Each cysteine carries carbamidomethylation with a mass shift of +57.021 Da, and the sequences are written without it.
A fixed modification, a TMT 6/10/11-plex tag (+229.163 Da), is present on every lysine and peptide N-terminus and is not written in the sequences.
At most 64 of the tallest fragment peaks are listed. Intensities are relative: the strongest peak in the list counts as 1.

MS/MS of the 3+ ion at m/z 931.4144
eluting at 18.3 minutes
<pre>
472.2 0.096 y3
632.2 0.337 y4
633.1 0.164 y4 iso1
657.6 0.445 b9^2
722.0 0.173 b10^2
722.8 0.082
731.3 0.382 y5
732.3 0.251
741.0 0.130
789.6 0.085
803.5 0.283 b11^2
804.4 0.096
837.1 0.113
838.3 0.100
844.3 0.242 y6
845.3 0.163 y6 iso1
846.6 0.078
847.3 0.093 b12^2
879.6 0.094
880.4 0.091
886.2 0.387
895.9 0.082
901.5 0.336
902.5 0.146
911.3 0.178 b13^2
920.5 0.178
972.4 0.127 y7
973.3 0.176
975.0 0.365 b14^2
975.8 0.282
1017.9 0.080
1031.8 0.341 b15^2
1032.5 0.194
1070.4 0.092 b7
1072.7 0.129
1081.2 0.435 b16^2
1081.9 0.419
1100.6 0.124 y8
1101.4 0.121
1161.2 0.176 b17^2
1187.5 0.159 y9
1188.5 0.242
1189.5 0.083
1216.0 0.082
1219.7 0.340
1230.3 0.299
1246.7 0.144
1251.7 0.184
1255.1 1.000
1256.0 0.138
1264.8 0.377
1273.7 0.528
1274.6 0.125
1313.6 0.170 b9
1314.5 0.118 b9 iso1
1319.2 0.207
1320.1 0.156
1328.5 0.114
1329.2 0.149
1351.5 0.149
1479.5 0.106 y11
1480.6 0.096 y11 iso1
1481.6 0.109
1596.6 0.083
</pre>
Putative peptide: HFATSCHQDEYSQQIVCHCR
Match confidence: 0.99
Precursor mass error: -0.1 ppm | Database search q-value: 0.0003 | Precursor neutral mass: 2791.221 Da | Stretches of unproven order: H1-H7, Q8-D9, H18-R20

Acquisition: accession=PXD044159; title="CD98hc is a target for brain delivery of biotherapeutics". The sample analysed here came from Homo sapiens. Proteins were subjected to digestion with trypsin. Fragmentation: CID; instrument: Orbitrap Fusion. MS2 resolution: low (0.5 m/z tolerance).